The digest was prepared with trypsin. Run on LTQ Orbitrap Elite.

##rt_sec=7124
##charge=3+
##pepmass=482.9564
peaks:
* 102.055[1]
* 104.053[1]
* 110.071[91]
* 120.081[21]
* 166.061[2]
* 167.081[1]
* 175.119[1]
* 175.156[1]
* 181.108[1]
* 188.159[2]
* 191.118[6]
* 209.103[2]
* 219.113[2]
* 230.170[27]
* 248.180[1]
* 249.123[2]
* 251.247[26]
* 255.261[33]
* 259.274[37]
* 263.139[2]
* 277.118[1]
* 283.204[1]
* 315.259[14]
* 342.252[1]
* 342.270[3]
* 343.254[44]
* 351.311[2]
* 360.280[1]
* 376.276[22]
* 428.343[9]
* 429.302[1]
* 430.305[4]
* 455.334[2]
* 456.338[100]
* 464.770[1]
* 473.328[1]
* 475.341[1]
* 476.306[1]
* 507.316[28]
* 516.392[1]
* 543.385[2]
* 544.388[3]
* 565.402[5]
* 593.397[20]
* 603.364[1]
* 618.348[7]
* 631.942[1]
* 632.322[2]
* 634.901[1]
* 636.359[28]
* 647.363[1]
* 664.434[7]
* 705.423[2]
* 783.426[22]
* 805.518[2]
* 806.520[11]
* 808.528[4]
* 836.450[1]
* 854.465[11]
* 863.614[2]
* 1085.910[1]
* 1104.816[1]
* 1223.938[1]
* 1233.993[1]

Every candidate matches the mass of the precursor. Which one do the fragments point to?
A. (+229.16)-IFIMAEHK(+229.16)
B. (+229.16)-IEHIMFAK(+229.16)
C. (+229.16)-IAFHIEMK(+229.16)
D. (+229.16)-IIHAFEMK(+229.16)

The answer is D. Matched ions (b and y): 2 for A, 2 for B, 4 for C and 9 for D.

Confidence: secure, 99%
Fragment annotation: 102.055 -> Imm-E | 104.053 -> Imm-M | 110.071 -> Imm-H | 120.081 -> Imm-F | 181.108 -> int(HA-CO) | 191.118 -> int(AF-CO) | 209.103 -> int(HA) | 219.113 -> int(AF) | 230.170 -> tag ion | 249.123 -> int(FE-CO) | 277.118 -> int(FE) | 315.259 -> a1 | 343.254 -> b1 | 376.276 -> y1 | 428.343 -> a2 | 456.338 -> b2 | 507.316 -> y2 | 565.402 -> a3 | 593.397 -> b3 | 618.348 -> y3-H2O | 636.359 -> y3 | 664.434 -> b4 | 783.426 -> y4 | 836.450 -> y5-H2O | 854.465 -> y5